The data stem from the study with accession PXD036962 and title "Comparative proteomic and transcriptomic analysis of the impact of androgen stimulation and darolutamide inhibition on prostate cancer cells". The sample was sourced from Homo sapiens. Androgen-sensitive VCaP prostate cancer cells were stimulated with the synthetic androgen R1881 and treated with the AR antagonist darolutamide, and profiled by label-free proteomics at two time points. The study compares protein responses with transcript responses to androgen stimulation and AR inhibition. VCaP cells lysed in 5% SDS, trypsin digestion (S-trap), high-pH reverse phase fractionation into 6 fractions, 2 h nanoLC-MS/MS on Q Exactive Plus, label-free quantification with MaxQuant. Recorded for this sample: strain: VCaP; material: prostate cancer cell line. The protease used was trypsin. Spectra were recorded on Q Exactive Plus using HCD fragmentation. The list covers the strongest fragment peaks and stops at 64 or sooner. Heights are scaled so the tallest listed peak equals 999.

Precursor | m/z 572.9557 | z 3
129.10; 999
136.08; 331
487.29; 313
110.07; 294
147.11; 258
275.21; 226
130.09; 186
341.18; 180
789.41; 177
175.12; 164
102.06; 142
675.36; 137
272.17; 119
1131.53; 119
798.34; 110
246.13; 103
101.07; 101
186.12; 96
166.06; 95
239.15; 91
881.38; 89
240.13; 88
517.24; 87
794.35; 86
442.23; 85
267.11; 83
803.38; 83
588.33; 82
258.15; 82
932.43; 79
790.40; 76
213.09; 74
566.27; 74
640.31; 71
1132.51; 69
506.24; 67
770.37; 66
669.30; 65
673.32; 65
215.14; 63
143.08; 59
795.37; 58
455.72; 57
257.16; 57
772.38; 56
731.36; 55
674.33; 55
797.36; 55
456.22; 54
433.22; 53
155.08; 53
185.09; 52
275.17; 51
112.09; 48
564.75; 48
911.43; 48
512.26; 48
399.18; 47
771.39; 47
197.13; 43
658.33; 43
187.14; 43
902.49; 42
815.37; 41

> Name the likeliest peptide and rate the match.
{"QKHEYELNSTPDKK": "99%"}

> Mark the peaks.
| m/z | ion |
|---|---|
| 147.11 | y1 |
| 275.21 | y2 |
| 487.29 | y4 |
| 588.33 | y5 |
| 675.36 | y6 |
| 789.41 | y7 |
| 902.49 | y8 |
| 257.16 | b2 |
| 815.37 | b6 |
| 129.10 | y1-18 |
| 130.09 | y1-17 |
| 772.38 | y7-17 |
| 239.15 | b2-18 |
| 240.13 | b2-17 |
| 506.24 | b4-17 |
| 669.30 | b5-17 |
| 797.36 | b6-18 |
| 798.34 | b6-17 |
| 399.18 | b6-18^2 |
| 911.43 | b7-17 |
| 455.72 | b7-18^2 |
| 456.22 | b7-17^2 |
| 101.07 | a1 |
| 185.09 | int. PD-28 |
| 213.09 | int. PD |
| 267.11 | int. HE |
| 341.18 | int. PDK |
| 102.06 | imm E |
| 110.07 | imm H |
| 136.08 | imm Y |

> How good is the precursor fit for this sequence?
Compared with the calculated m/z (572.9566), the error amounts to -1.5 ppm.